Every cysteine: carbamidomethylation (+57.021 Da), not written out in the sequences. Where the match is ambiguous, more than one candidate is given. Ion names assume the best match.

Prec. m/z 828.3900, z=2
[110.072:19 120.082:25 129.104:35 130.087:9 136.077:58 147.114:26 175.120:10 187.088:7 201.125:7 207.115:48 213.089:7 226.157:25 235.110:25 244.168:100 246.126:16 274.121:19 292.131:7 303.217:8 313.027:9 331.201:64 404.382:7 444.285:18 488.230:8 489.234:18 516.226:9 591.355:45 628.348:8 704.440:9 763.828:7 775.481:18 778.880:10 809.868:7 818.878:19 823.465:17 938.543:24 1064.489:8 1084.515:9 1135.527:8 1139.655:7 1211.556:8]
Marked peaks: 110.07 immonium H, 120.08 immonium F, 129.10 y1-H2O, 130.09 y1-NH3, 136.08 immonium Y, 147.11 y1, 201.13 int. LS, 207.12 int. YA-CO, 226.16 y2-H2O, 235.11 int. YA, 244.17 y2, 331.20 y3, 444.29 y4, 591.36 y5, 704.44 y6, 775.48 y7, 938.54 y8
Shortlist:
1. (+42.01)-AYGSHCYALFLSPK | 0.90
Modifications: acetylation on the N-terminus; Formula: C77H110N18O21S; Calculated monoisotopic mass: 1654.7814 Da; Error: -9.6 ppm; Intensity explained: 71%; Bond coverage: 8 of 13; Protein's organism: Homo sapiens; Observed mass: 1654.765 Da; Residues whose order the peaks leave open: A1-C6

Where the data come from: Species sampled: Homo sapiens. Proteolysis: trypsin. Peptides were fragmented with HCD.